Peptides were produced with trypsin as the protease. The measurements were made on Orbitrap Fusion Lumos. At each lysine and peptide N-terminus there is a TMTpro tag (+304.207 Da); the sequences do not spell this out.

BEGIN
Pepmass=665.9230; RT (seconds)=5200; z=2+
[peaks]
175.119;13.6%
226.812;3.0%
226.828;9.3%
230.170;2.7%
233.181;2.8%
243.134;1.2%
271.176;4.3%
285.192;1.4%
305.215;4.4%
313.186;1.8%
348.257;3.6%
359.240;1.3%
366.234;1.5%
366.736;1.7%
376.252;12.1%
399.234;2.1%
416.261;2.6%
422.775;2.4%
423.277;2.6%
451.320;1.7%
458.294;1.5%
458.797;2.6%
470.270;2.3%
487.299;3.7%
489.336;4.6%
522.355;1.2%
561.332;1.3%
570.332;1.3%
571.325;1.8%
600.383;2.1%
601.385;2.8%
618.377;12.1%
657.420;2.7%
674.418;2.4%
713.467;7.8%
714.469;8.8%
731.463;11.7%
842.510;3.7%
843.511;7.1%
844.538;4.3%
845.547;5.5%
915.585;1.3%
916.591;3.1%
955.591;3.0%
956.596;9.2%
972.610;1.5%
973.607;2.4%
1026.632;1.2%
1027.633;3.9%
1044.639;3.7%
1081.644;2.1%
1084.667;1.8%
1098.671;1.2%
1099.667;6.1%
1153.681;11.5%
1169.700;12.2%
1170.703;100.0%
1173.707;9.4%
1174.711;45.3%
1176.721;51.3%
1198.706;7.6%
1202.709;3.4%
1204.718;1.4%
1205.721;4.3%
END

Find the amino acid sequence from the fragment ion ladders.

Precursor m/z = 665.9230, charge = 2+, neutral mass = 1329.831 Da.

With water plus a proton (19.018) as the starting point, the y ladder from the C-terminus reads:
y1 175.119: +156.101 = R
y3 359.240: +184.121 = possibly A + L/I (order not shown)
y4 416.261: +57.021 = G
y5 487.299: +71.038 = A
y6 600.383: +113.084 = L/I
y7 713.467: +113.084 = L/I
y8 842.510: +129.043 = E
y9 955.591: +113.081 = L/I
Remaining mass between the last y ion and MH+: 375.25 = A with the terminal +304.21

b ions in order from the N-terminus, measured from a proton (1.007):
b1 376.252: +375.245 = A with the terminal +304.21
b2 489.336: +113.084 = L/I
b3 618.377: +129.041 = E
b4 731.463: +113.086 = L/I
b5 844.538: +113.075 = L/I
b6 915.585: +71.047 = A
b7 972.610: +57.025 = G
The last b ion falls 340.22 short of MH+ minus water, which corresponds to a stretch of undetermined residues

Together the steps give ALELLAG{184.121}R, with each open stretch written as its mass. L is written for L/I.

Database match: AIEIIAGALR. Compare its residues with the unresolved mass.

AL weighs 184.121, for the gap of 184.121.
The peptide's calculated mass is 1329.830 Da.

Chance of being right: 0.99
Fragment assignments: 175.119 = y1, 376.252 = b1, 618.377 = b3, 731.463 = b4, 713.467 = y7, 489.336 = b2, 305.215 = whole tag, 844.538 = b5, 271.176 = y2-NH3, 487.299 = y5, 842.510 = y8, 348.257 = a1, 955.591 = y9, 416.261 = y4, 470.270 = y5-NH3, 600.383 = y6, 399.234 = y4-NH3, 313.186 = internal-IAGA, 972.610 = b7, 359.240 = y3, 915.585 = b6